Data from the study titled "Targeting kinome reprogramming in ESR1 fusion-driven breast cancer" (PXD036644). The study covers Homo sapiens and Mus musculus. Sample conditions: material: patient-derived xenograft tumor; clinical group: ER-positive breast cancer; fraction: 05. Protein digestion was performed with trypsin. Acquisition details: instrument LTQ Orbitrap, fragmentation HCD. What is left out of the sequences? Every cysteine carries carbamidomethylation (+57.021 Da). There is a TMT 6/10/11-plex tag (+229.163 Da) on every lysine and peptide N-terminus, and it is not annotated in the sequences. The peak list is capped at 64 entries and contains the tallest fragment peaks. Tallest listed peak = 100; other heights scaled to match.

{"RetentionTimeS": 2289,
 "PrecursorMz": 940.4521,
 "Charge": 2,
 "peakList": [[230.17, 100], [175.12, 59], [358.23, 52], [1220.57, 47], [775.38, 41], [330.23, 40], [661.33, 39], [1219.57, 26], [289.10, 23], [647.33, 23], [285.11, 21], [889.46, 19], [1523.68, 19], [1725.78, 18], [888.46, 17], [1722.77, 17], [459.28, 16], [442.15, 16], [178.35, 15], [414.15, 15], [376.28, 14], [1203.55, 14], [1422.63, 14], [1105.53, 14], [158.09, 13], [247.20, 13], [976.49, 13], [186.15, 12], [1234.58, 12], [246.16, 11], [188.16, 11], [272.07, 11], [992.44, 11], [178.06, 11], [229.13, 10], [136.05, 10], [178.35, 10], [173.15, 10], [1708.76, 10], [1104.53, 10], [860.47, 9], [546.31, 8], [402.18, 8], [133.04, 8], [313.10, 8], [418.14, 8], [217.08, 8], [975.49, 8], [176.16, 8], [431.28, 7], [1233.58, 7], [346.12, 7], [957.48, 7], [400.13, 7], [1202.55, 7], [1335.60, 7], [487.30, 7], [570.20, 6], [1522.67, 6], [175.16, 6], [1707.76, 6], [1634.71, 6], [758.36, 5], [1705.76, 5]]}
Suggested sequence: QTSDNLSEECQLAR, near certain
Formula: C72[13C]4H127N22[15N]O30S; Monoisotopic mass: 1878.8944 Da; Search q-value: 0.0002; Protein's organism: Homo sapiens; Order not shown by the fragments: Q11-L12
Peaks accounted for: 175.12 y(1), 246.16 y(2), 487.30 y(4), 647.33 y(5), 992.44 y(8), 1105.53 y(9), 1219.57 y(10), 1522.67 y(13), 358.23 b(1), 459.28 b(2), 546.31 b(3), 661.33 b(4), 775.38 b(5), 888.46 b(6), 975.49 b(7), 1104.53 b(8), 1233.58 b(9), 158.09 y(1)-NH3, 229.13 y(2)-NH3, 1202.55 y(10)-NH3, 758.36 b(5)-NH3, 957.48 b(7)-H2O, 330.23 a(1), 431.28 a(2), 860.47 a(6), 217.08 internal-SE, 289.10 internal-CQ, 346.12 internal-SEE, 400.13 internal-ECQ-H2O, 402.18 internal-CQL, 418.14 internal-ECQ, 133.04 immonium C(cam), 230.17 whole tag, 889.46 b(6) M+1